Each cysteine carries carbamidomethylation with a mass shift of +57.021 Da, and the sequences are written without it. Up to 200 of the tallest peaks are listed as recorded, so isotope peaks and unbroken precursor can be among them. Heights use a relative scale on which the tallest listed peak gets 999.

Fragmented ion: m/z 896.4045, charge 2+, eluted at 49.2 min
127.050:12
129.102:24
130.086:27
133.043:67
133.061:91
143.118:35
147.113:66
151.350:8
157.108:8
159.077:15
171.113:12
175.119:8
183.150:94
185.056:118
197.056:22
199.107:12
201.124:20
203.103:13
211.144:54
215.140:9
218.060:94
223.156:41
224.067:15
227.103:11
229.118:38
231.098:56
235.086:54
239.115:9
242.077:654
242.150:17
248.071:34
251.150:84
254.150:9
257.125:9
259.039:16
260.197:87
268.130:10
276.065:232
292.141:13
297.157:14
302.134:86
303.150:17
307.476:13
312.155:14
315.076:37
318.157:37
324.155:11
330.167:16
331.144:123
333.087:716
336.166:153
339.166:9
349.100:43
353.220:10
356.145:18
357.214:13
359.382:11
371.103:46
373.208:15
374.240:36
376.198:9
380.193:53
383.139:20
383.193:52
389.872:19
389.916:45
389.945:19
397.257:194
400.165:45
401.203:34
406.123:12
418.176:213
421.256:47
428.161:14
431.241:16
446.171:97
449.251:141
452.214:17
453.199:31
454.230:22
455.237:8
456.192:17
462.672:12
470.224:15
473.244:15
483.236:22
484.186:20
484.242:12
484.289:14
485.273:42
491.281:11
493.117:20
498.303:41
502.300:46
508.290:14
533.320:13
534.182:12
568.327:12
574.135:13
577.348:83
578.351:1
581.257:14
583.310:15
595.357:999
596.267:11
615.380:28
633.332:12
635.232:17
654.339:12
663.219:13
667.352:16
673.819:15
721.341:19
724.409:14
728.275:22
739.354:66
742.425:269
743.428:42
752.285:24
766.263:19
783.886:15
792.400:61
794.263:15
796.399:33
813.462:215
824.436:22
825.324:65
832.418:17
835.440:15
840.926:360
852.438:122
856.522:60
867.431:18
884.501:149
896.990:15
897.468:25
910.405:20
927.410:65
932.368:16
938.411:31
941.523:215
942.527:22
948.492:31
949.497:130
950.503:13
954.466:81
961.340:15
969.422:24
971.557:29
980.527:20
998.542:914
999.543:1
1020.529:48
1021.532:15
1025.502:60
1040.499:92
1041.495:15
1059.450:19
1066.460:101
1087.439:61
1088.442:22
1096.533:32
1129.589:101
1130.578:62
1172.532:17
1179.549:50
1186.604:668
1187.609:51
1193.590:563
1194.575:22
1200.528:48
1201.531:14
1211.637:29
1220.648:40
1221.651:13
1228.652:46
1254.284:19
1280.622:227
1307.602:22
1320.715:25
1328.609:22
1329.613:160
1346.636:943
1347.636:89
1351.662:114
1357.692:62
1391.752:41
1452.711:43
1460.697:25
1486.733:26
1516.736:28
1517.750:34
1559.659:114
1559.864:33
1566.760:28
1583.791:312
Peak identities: y1 +K = 147.11; y2 +I = 260.20; y3 +H = 397.26; y4 +T = 498.30; y5 +P = 595.36; y6 +F = 742.43; y7 +A = 813.46; y8 +A = 884.50; y9 +G = 941.52; y10 +G = 998.54; y11 +M = 1129.59; y12 +G = 1186.60; y13 +C = 1346.64; y13²⁺ = 673.82; y15 +GI = 1516.74; b2 +DC = 276.07; b3 +G = 333.09; b4 +I = 446.17; b6 +CG = 663.22; b7 +M = 794.26; y1-H2O = 129.10; y1-NH3 = 130.09; y5-H2O = 577.35; y6-H2O = 724.41; y10-H2O = 980.53; y13-NH3 = 1329.61; b3-H2O = 315.08; b4-H2O = 428.16; b10-H2O = 961.34; a2 = 248.07; a4 = 418.18; a6 = 635.23; a7 = 766.26; int GI-CO = 143.12; int GI = 171.11; int PT = 199.11; int CG = 218.06; int HI-CO = 223.16; int TH = 239.12; int HI = 251.15; int GGAA = 257.13; int PTH-H2O = 318.16; int CGI = 331.14; int PTH = 336.17; int CGM = 349.10; int CGMG = 406.12; int PTHI = 449.25; int FPTH = 483.24; imm(C(cam)) = 133.04; int FPTH 13C = 484.24; y5-H2O 13C = 578.35; y6 13C = 743.43; y9 13C = 942.53; y10 13C = 999.54; y12 13C = 1187.61; y13 13C = 1347.64; y15 13C = 1517.75
Potential peptides:
- DCGICGMGGAAFPTHIK - near certain, 99%
Molecular formula: C75H118N22O23S3 | Error: +2.4 ppm | Bond coverage: 15 of 16 | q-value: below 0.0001 | Source protein: Ion-translocating oxidoreductase complex subunit C (rnfC, A0A0B7GX01) | Position in protein: 129-145 | Measured neutral mass: 1790.794 Da | Order not fixed by the main ion series: D1-C2
Looks chimeric with: TEAVAVTVAPYTHGFVK (2+), giving b2 = 231.10; b3 = 302.13; b4 = 401.20; y8 = 948.49; y15 = 1559.86

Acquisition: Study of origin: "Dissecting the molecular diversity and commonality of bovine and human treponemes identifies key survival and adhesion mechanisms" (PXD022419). The sample: organism: Treponema phagedenis; material: cell pellet. Digested with trypsin. The instrument in this experiment was Q Exactive.